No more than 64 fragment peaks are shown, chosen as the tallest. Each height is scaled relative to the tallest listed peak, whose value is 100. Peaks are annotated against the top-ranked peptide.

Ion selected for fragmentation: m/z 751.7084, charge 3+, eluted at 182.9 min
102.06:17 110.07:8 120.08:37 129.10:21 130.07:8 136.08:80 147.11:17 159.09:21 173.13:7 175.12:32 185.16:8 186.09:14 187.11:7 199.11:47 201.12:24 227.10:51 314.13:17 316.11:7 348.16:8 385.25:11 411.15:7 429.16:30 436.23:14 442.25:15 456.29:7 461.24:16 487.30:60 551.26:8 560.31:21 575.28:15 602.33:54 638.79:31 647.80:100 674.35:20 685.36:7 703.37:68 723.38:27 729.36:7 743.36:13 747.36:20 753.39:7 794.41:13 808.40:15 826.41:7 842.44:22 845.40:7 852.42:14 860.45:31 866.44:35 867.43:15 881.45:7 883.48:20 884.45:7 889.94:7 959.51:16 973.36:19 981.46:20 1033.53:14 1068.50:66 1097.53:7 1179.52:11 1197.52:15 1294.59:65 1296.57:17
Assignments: Imm-E at 102.06 | Imm-Y at 136.08 | y1 at 175.12 | b2 at 187.11 | PE-28 internal at 199.11 | PE internal at 227.10 | PES internal at 314.13 | PSY internal at 348.16 | PESD internal at 429.16 | PSYL internal at 461.24 | y4 at 487.30 | PSYLV internal at 560.31 | y5 at 602.33 | y11-18^2+ at 638.79 | y11^2+ at 647.80 | y6-18 at 685.36 | y6 at 703.37 | b7-18 at 729.36 | b7 at 747.36 | b8-18 at 842.44 | b8 at 860.45 | y7 at 866.44 | b9 at 959.51 | y8 at 981.46 | y9 at 1068.50 | y10-18 at 1179.52 | y11 at 1294.59
Top hit: VSVNPSYLVPESDYTN[+0.9840]NVVR
Conf.: near certain, 98%
Other contenders: none close
Modified residues: deamidation on N16 | Elemental formula: C99H153N25O35 | Monoisotopic mass: 2252.0961 Da | Precursor mass error: +3.2 ppm | Matched intensity: 65% | Bonds covered: 11 of 19 | Protein match: Protein-lysine 6-oxidase (LOX, P28300) | Protein positions: 378-397 | Taxon: Homo sapiens

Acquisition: The sample material stems from Homo sapiens. Experimental condition: material: cell line; strain: IOSE7675. Proteins were digested with trypsin. How were the ions fragmented? By HCD.